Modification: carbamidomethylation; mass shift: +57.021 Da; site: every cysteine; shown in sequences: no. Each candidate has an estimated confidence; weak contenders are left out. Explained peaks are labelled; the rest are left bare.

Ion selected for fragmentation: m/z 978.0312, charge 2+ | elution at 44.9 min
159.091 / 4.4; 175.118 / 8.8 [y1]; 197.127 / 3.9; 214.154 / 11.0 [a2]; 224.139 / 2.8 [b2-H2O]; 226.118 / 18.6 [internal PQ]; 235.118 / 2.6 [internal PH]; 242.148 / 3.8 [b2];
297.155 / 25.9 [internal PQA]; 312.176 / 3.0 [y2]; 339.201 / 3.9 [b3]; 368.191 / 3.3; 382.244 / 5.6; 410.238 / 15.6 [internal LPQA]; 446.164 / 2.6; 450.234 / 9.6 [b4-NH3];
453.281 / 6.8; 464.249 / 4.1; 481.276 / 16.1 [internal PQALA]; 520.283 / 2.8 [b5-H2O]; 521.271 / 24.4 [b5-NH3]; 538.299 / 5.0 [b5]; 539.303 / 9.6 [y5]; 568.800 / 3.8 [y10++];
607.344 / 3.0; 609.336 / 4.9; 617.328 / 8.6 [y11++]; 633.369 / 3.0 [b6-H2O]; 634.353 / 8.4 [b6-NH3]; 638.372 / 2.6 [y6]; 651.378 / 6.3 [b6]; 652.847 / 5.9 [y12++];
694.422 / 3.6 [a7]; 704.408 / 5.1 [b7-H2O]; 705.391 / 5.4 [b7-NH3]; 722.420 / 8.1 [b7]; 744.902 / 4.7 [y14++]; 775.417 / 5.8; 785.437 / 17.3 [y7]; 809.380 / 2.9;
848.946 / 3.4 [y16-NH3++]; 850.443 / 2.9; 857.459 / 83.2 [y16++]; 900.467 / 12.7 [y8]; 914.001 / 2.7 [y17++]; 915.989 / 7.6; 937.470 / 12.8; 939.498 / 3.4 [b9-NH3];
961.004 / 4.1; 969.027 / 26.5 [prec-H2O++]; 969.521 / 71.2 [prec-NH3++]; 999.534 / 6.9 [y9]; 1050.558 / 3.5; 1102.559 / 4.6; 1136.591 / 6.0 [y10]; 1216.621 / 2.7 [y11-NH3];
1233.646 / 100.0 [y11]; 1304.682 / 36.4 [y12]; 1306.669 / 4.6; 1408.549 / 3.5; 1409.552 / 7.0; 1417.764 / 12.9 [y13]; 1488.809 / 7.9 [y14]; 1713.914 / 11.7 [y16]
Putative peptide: QLPQALAPHVDFVGGLHR
Confidence: very high, 99%
Calculated monoisotopic mass: 1954.0537 Da; Source protein: Tripeptidyl-peptidase 1 (TPP1, O14773); Location: 158-175; Organism: Homo sapiens; Measured neutral mass: 1954.048 Da; Residues the ladder does not order: G14-L16

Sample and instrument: Organism: Homo sapiens. Tandem mass spectra were obtained by HCD.